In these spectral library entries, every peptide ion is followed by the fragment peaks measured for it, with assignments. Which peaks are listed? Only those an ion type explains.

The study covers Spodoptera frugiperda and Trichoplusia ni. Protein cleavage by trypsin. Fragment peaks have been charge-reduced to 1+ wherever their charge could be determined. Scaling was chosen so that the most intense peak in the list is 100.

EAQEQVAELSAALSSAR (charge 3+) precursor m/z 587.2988
m/z = 171.11, abundance = 8, annotation = int. VA | m/z = 175.12, abundance = 13, annotation = y1 | m/z = 201.09, abundance = 8, annotation = b2 | m/z = 300.16, abundance = 14, annotation = int. VAE | m/z = 311.14, abundance = 10, annotation = b3-H2O | m/z = 420.22, abundance = 61, annotation = y4
m/z = 533.31, abundance = 57, annotation = y5 | m/z = 604.34, abundance = 100, annotation = y6 | m/z = 675.38, abundance = 47, annotation = y7 | m/z = 685.31, abundance = 12, annotation = b6 | m/z = 756.35, abundance = 11, annotation = b7 | m/z = 762.42, abundance = 98, annotation = y8
m/z = 867.38, abundance = 13, annotation = b8-H2O | m/z = 885.40, abundance = 37, annotation = b8
Estimated probability: 99%